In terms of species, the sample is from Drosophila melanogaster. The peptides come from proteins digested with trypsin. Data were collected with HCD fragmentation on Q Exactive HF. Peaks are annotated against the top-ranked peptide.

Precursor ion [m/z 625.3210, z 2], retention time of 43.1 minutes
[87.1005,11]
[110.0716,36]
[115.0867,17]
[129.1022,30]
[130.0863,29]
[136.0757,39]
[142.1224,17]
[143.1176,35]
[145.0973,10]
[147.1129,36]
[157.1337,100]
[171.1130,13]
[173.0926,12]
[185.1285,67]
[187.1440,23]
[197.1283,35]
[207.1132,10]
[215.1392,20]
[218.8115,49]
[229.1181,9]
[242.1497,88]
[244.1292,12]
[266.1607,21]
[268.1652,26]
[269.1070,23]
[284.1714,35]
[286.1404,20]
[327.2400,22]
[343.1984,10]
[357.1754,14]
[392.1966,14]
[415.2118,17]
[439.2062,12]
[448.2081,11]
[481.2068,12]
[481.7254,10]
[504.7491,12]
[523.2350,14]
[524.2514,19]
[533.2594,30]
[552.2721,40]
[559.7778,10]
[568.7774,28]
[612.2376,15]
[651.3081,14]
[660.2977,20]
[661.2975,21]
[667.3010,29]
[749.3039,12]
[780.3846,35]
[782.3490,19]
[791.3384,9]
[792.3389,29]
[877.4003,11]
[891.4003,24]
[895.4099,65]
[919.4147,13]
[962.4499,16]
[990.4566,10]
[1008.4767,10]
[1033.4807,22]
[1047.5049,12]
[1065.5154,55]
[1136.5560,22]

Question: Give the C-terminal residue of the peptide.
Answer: K (lysine).

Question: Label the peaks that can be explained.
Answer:
Imm-H: 110.0716
y1-H2O: 129.1022
y1-NH3: 130.0863
internal GL-CO: 143.1176
y1: 147.1129
a2: 157.1337
internal GL: 171.1130
b2: 185.1285
internal LD: 229.1181
b3: 242.1497
y2-H2O: 266.1607
internal HM: 269.1070
y2: 284.1714
internal GLD: 286.1404
internal AGLD: 357.1754
y3: 415.2118
y7-H2O++: 439.2062
y7++: 448.2081
internal DLDH: 481.2068
y8++: 504.7491
y9-H2O++: 524.2514
y9++: 533.2594
y4: 552.2721
y10-H2O++: 559.7778
y10++: 568.7774
y5: 667.3010
y6: 780.3846
y7-H2O: 877.4003
y7: 895.4099
y9-H2O: 1047.5049
y9: 1065.5154
y10: 1136.5560

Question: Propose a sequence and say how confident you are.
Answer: LAGLDLDHMHK
Certainty: 99%
Not ruled out: none close
Likely co-fragmented peptide: ITAAVMHMGGMK [z=2] - b2 215.1392, y4 392.1966, y5 523.2350, y6 660.2977, y7 791.3384